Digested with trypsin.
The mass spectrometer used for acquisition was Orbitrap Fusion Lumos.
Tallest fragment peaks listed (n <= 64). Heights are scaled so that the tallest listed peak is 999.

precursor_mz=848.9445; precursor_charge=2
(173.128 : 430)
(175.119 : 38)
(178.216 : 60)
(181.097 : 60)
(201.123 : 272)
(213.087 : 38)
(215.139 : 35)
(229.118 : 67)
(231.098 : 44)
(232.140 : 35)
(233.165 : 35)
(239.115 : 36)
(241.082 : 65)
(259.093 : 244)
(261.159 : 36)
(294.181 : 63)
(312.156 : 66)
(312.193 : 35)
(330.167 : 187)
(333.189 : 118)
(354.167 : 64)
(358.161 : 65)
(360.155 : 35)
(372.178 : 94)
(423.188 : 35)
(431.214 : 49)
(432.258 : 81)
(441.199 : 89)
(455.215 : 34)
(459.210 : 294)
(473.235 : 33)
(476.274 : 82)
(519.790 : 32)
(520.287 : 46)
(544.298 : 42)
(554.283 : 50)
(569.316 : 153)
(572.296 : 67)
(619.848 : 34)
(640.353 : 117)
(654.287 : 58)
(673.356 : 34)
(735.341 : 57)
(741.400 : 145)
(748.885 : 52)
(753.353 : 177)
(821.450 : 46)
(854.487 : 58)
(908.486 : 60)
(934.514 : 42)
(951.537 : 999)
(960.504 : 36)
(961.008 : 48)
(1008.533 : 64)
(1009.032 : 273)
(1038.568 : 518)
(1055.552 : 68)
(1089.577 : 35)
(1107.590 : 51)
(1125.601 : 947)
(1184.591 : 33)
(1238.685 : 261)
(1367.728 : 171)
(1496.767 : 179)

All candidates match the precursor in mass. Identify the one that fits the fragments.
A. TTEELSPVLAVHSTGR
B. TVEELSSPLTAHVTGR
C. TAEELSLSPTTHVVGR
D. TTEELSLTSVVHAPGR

B, TVEELSSPLTAHVTGR.

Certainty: confident
Assignments:
a2 173.13
y1 175.12
b2 201.12
int(LT) 215.14
int(VE) 229.12
int(EE-CO) 231.10
y2 232.14
int(EE-H2O) 241.08
int(EE) 259.09
int(PLT-H2O) 294.18
b3-H2O 312.16
int(PLT) 312.19
b3 330.17
y3 333.19
int(EEL-H2O) 354.17
int(VEE) 358.16
int(EEL) 372.18
a4 431.21
y4 432.26
b4-H2O 441.20
b4 459.21
y9²⁺ 476.27
y10²⁺ 519.79
int(PLTAH) 520.29
a5 544.30
b5-H2O 554.28
y5 569.32
b5 572.30
y12²⁺ 619.85
y6 640.35
y7 741.40
y14²⁺ 748.89
y8 854.49
y9-NH3 934.51
y9 951.54
y10 1038.57
y11-H2O 1107.59
y11 1125.60
y12 1238.69
y13 1367.73
y14 1496.77